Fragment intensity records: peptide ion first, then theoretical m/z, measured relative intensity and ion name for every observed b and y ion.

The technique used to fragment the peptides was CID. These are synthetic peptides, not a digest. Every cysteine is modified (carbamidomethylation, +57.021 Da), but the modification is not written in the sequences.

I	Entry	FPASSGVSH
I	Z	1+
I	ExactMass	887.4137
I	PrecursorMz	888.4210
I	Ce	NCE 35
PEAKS
[316.166,500] b3,[342.177,600] y3,[399.199,1300] y4,[403.198,400] b4
[486.231,2500] y5,[490.230,300] b5,[547.251,1200] b6,[573.263,9999] y6
[644.300,7997] y7,[646.320,5297] b7,[733.352,8598] b8,[741.353,2500] y8

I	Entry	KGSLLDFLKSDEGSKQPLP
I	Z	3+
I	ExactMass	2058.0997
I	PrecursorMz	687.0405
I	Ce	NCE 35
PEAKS
[326.207,270] y3,[454.266,135] y4,[485.746,270] y9++,[499.324,405] b5
[545.319,270] b10++,[582.361,270] y5,[593.309,675] y11++,[602.832,946] b11++
[614.351,1081] b6,[649.851,540] y12++,[667.354,1486] b12++,[669.393,1756] y6
[695.864,270] b13++,[723.385,675] y13++,[726.414,540] y7,[739.380,946] b14++
[761.419,675] b7,[780.899,270] y14++,[803.428,1621] b15++,[837.441,540] y15++
[855.457,540] y8,[867.457,2432] b16++,[874.503,1350] b8,[893.983,135] y16++
[915.983,540] b17++,[937.499,270] y17++,[966.010,946] y18++,[970.484,135] y9
[972.525,9999] b18++,[1002.598,405] b9,[1057.516,270] y10,[1204.657,135] b11

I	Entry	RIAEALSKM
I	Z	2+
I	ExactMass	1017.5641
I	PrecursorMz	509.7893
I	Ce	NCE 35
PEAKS
[150.058,200] y1,[278.153,1200] y2,[341.230,200] b3,[365.185,1200] y3
[371.216,200] b7++,[435.264,300] b8++,[470.272,1700] b4,[478.269,600] y4
[541.309,1500] b5,[549.307,800] y5,[654.393,9501] b6,[741.425,9999] b7
[862.470,200] y8,[869.520,2099] b8

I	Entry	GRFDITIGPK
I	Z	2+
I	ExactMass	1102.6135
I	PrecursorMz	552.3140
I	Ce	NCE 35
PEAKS
[214.130,800] b2,[244.166,3601] y2,[301.187,7997] y3,[345.682,200] b6++
[361.198,300] b3,[402.224,200] b7++,[414.271,3100] y4,[430.735,200] b8++
[445.753,200] y8++,[476.225,8398] b4,[479.261,300] b9++,[515.319,4399] y5
[523.803,1899] y9++,[589.309,1700] b5,[628.403,6801] y6,[690.357,3701] b6
[743.430,1899] y7,[803.441,6899] b7,[860.462,9999] b8,[890.498,3798] y8
[957.515,300] b9

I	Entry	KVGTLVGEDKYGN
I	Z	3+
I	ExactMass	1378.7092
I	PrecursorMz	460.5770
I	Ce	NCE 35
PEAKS
[133.061,100] y1,[190.082,200] y2,[228.171,200] b2,[285.192,1200] b3
[298.637,300] y5++,[299.700,2500] b6++,[328.211,1000] b7++,[353.146,700] y3
[363.159,900] y6++,[386.240,300] b4,[391.669,9999] y7++,[392.732,3000] b8++
[441.204,2300] y8++,[450.245,900] b9++,[481.241,1000] y4,[497.746,200] y9++
[499.324,5097] b5,[514.293,1000] b10++,[576.780,500] y11++,[596.267,6000] y5
[598.392,6699] b6,[624.335,2900] b12++,[626.314,300] y12++,[655.414,900] b7
[725.310,1100] y6,[782.332,4299] y7,[784.456,400] b8